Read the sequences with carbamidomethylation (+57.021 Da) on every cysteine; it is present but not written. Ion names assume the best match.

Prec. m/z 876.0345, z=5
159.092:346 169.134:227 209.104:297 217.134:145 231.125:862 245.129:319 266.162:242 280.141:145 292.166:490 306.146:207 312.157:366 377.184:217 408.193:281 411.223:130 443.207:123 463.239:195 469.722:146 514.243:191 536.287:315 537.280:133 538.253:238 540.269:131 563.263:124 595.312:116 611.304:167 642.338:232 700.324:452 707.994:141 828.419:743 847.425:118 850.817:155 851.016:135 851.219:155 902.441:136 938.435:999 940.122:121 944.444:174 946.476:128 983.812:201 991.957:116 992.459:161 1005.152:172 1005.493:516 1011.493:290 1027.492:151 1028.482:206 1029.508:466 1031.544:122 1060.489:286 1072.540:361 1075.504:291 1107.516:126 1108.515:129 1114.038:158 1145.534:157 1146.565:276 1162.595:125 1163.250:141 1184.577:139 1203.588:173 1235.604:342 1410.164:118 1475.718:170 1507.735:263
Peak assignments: 595.312 is y5; 938.435 is y8; 469.722 is y8++; 1075.504 is y9; 538.253 is y9++; 1203.588 is y10; 991.957 is y16++; 1060.489 is y17++; 1145.534 is y19++; 1005.152 is y26+++; 266.162 is b2; 642.338 is b6; 828.419 is b7; 463.239 is b8++; 1072.540 is b9; 1235.604 is b10; 1011.493 is y9-CH4SO; 1028.482 is y17-CH4SO++; 1108.515 is y18-NH3++; 280.141 is int. HAA; 306.146 is int. AAY; 312.157 is int. PVD; 377.184 is int. AAYA; 408.193 is int. PFY; 411.223 is int. PVDV; 443.207 is int. HAAY; 536.287 is int. PFYK; 540.269 is int. PVDVE; 611.304 is int. PVDVEA; 159.092 is Imm-W; 992.459 is y16++ isotope; 1005.493 is y26+++ isotope
Putative IDs:
  KHAAYAWPFYKPVDVEALGLHDYCDIIKHPMDM[+15.9949]STIK (prob. 85%)
Calculated monoisotopic mass: 4375.1268 Da | Backbone bonds with an ion: 14 of 36 | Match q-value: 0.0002 | Source protein: Bromodomain-containing protein 4 (BRD4, O60885) | Residues: 368-404 | Protein's organism: Homo sapiens | Neutral mass: 4375.136 Da

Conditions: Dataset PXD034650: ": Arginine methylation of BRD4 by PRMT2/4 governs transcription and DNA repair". The material is from Homo sapiens. The proteins were cleaved with trypsin. The mass spectrometer used was Orbitrap Fusion Lumos, with HCD as the fragmentation method.